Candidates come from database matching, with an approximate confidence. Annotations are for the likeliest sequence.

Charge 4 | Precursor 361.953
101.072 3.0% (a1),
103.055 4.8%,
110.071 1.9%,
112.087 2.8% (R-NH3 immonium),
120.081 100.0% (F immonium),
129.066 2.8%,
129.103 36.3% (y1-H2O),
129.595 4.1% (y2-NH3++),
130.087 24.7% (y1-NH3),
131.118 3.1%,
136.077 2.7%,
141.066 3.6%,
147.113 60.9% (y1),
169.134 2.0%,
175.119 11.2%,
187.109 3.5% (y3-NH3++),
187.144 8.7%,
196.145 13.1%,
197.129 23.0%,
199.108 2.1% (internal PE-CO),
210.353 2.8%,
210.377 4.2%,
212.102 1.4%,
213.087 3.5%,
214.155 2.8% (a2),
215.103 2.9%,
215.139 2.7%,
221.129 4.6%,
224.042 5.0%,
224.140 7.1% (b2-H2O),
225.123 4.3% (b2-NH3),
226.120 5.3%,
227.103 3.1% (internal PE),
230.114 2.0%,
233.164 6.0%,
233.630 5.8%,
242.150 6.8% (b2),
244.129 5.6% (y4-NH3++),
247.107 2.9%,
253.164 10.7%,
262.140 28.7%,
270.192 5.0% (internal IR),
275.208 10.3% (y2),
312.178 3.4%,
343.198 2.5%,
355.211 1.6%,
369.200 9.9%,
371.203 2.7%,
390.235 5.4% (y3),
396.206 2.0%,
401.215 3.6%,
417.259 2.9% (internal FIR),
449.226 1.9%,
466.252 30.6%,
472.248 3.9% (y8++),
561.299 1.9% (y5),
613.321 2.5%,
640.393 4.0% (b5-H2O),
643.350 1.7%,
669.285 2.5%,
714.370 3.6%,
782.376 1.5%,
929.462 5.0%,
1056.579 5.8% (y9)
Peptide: QLFIRPEGNDKK
Est. probability: 0.99
Mods: none; Elemental formula: C64H105N19O19; Calculated mass: 1443.7834 Da; Share of listed intensity explained: 56%; Cleavages seen: 7 of 11; Source protein: Phosphoenolpyruvate carboxykinase (ATP) (pckA, P54418); Protein's organism: Bacillus subtilis; Observed mass: 1443.783 Da; Stretches of unproven order: Q1-L2, R5-E7, G8-N9

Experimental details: The sample was prepared from Bacillus subtilis subsp. subtilis str. 168. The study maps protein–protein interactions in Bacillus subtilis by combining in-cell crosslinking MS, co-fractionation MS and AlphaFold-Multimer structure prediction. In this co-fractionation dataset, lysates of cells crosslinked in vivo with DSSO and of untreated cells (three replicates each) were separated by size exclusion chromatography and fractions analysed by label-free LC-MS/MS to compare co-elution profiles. Sample details: strain: 168. Peptides were generated by digestion with trypsin. The mass spectrometer used for acquisition was Q Exactive.